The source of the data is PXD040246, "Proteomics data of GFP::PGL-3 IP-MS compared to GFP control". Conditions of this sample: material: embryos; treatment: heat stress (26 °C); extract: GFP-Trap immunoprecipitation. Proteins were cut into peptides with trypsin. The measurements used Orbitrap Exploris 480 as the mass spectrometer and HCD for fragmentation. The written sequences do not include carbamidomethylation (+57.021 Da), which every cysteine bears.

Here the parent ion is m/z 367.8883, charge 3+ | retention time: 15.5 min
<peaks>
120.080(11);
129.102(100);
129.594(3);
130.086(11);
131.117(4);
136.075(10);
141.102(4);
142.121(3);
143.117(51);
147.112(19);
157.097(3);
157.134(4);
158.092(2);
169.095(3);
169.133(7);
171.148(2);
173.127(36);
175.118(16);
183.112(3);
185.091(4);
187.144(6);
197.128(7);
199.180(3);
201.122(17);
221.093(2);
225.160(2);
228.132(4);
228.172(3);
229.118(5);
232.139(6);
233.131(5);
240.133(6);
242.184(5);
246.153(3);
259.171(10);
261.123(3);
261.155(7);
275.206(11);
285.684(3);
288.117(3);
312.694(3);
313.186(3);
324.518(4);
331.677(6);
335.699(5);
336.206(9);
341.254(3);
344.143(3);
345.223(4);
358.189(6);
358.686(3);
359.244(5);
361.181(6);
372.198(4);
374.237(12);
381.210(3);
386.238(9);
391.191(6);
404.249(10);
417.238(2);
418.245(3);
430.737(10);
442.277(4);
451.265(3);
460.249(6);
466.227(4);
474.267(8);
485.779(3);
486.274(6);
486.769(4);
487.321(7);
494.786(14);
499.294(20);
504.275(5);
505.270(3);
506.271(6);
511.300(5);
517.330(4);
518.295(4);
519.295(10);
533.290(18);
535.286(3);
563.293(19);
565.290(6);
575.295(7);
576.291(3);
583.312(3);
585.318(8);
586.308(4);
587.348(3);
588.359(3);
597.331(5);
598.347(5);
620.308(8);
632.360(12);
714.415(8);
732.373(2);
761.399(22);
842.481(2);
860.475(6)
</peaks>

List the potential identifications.
LKVEDIEKK, secure, 99%

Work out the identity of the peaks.
y1-H2O 129.102; y6 761.399; y1 147.112; y8 2+ 494.786; y5 632.360; y2 275.206; y1-NH3 130.086; y4 2+ 259.171; y3 404.249; y7 2+ 430.737; y3-H2O 386.238; b5 585.318; y8-NH3 2+ 486.274; y7 860.475; b2 242.184; y4 517.330; y6-H2O 2+ 372.198; y2-NH3 2+ 129.594; y8-H2O 2+ 485.779; b3 341.254; VED internal 344.143; y6 2+ 381.210; b2-NH3 225.160

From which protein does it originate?
Structural maintenance of chromosomes protein 4 (smc-4, Q20060), residues 1042 to 1050.

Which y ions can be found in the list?
y1, y2, y3, y4, y5, y6, y7 and y8.

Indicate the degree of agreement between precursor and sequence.
Against the calculated m/z of 367.8887, the error is -1.0 ppm.

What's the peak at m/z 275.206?
m/z 275.206 is labelled y2, which refers to the last 2 residues (KK), charge 1+.